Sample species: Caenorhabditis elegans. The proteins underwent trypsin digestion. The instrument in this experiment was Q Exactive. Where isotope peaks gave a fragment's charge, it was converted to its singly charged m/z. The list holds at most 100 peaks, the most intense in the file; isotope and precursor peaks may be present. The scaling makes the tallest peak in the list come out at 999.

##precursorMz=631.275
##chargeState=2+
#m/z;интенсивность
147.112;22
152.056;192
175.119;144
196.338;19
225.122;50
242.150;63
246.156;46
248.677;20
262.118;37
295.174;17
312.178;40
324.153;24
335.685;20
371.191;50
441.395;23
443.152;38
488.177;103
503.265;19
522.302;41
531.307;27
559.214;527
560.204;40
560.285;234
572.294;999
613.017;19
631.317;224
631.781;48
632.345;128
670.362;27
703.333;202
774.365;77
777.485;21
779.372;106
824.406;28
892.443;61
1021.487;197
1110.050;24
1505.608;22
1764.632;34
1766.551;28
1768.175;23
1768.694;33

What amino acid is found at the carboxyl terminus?
It is arginine (R).

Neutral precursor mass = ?
Take the m/z, subtract 1.00728, multiply what remains by 2, and you get 1260.535 Da.

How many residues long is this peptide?
Peptide length = 10 residues.

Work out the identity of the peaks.
y4 = 572.294, b5 = 559.214, y5 = 703.333, y1 = 175.119, b4 = 488.177, y6 = 774.365, y2 = 312.178, internal FN = 262.118

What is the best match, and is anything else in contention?
* (-17.03)-QDFNAMPYHR 0.99

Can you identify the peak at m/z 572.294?
What appears at m/z 572.294 is y4, namely the last 4 residues (PYHR), charge 1+.